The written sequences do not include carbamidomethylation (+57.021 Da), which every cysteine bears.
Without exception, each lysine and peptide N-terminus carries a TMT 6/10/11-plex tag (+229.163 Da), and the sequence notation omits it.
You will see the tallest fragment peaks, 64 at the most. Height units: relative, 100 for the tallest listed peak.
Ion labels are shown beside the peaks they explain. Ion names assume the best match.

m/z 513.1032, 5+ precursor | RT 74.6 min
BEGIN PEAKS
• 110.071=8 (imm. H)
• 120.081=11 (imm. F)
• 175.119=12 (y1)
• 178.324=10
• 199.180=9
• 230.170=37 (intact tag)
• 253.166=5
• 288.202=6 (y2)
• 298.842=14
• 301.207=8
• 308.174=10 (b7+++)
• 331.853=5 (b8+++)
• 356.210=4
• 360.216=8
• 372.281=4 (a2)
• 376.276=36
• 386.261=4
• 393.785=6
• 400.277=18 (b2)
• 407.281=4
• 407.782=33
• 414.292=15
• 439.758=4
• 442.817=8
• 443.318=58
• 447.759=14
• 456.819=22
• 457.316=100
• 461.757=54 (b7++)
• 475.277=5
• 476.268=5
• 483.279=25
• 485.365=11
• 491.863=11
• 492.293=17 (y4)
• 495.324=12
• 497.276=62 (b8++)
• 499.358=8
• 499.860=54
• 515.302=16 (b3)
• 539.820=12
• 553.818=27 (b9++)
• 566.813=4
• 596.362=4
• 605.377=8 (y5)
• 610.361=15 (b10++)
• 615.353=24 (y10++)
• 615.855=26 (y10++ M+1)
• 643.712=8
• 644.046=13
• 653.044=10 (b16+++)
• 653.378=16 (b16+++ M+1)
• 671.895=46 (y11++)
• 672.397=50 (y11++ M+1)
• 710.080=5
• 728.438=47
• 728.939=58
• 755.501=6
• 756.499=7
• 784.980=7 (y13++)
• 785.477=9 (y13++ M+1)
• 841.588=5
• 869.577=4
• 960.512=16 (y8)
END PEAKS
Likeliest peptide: GLN[+0.9840]GRGHALLILRPEELGFLR
Estimated probability: 0.98
Modifications: deamidation on N3
Molecular formula: C113[13C]4H194N33[15N]O30
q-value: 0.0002
Source protein: ATP-dependent RNA helicase DDX18 (DDX18, Q9NVP1)
Residues: 519-539
Observed mass: 2560.480 Da
Residues the ladder does not order: G1-L2, G4-H7, L12-R13, P14-E16, G18-F19

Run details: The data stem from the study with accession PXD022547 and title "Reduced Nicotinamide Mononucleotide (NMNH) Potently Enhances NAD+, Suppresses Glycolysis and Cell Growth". Sample origin: Homo sapiens. Conditions of this sample: material: cultured cells. Proteins were digested with trypsin. For these measurements the instrument was Orbitrap Fusion Lumos and fragmentation was done by HCD.